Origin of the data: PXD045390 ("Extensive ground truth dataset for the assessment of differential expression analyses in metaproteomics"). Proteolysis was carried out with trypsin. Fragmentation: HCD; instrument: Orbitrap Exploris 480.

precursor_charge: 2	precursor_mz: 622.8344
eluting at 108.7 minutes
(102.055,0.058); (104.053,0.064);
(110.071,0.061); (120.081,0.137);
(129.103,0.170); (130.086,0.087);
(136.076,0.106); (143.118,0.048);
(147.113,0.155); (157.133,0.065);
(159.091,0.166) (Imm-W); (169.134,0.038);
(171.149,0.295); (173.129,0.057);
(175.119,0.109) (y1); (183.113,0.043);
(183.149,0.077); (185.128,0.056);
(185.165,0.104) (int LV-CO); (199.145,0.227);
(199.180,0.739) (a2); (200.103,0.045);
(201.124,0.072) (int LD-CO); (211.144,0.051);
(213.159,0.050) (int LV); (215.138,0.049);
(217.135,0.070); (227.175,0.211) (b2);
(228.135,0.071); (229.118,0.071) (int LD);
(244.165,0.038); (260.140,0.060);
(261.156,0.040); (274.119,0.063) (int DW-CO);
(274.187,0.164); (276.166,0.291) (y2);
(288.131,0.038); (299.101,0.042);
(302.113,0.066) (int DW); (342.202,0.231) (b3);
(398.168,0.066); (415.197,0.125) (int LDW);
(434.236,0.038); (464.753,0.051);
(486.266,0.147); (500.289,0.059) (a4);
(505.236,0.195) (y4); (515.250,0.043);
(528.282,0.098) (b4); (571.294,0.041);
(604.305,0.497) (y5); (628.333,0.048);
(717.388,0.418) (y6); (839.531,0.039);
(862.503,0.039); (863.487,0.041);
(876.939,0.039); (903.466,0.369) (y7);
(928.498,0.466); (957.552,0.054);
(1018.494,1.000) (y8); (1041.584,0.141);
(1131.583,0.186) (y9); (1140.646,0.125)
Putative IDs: {"ILDWLVNDTR": "99%"}
Mass error: -1.5 ppm | Share of listed intensity explained: 57% | Bond coverage: 8 of 9 | Stretches of unproven order: N7-D8
Likely interfering peptide: VVLDGGSVVLPIFHSTAR (3+), giving 199.145 = b2, 434.236 = y4, 571.294 = y5, 628.333 = b7, 928.498 = y8, 1041.584 = y9, 1140.646 = y10